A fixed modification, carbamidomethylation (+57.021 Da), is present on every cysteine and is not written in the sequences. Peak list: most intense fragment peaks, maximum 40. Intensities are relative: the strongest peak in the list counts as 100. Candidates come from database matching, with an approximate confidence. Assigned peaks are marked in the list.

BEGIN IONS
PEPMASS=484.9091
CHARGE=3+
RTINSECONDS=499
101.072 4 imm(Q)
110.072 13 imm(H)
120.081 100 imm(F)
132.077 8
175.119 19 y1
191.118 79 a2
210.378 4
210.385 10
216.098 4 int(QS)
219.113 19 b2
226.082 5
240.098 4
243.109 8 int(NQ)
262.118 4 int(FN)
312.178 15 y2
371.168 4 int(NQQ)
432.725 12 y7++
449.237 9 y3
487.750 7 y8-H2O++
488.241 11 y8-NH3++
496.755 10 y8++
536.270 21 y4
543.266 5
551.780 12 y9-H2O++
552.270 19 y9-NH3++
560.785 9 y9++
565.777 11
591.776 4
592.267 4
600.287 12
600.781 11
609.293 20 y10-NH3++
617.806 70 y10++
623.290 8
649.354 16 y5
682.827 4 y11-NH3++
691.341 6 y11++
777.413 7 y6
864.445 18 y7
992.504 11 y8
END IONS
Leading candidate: AFNQQSQLSHHR - firm
Calculated mass: 1451.7018 Da | Cleavages seen: 11 of 11 | Neutral mass: 1451.705 Da

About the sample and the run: organism=Homo sapiens. Experimental condition: strain: U2OS; material: cells; method: Q Exactive HF; fraction: F5. Proteolysis: trypsin. MS/MS fragmentation: HCD.